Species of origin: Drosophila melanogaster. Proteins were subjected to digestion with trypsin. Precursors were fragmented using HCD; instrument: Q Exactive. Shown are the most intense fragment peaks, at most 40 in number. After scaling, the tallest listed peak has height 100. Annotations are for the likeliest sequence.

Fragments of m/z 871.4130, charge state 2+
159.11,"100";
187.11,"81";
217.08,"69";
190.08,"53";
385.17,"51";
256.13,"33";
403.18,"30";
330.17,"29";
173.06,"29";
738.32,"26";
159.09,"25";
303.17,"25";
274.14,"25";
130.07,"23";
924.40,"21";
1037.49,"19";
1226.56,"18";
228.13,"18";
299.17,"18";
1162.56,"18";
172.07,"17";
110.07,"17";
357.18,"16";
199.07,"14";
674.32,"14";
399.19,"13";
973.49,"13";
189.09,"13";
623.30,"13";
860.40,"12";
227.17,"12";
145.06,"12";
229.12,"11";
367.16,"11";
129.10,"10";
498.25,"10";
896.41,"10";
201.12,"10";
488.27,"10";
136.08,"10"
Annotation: immonium H = 110.07, immonium W = 159.09, a2 = 159.11, y2-18 = 172.07, y2-17 = 173.06, b2 = 187.11, internal SE-28 = 189.09, y2 = 190.08, internal SE-18 = 199.07, internal SE = 217.08, internal LN = 228.13, b3-18 = 256.13, b3 = 274.14, y3 = 303.17, internal SEL = 330.17, b4-18 = 385.17, b4 = 403.18, b5-18 = 498.25, internal PIM(ox)HQ = 623.30, internal PIM(ox)HQD = 738.32, y10-64 = 1162.56, y10 = 1226.56
Peptide call: SVSELPIM(ox)HQDWLNG (more likely than not) / SVSELPIMHQDW(ox)LNG (less likely)
The site of the modification is ambiguous.
Observed mass: 1740.811 Da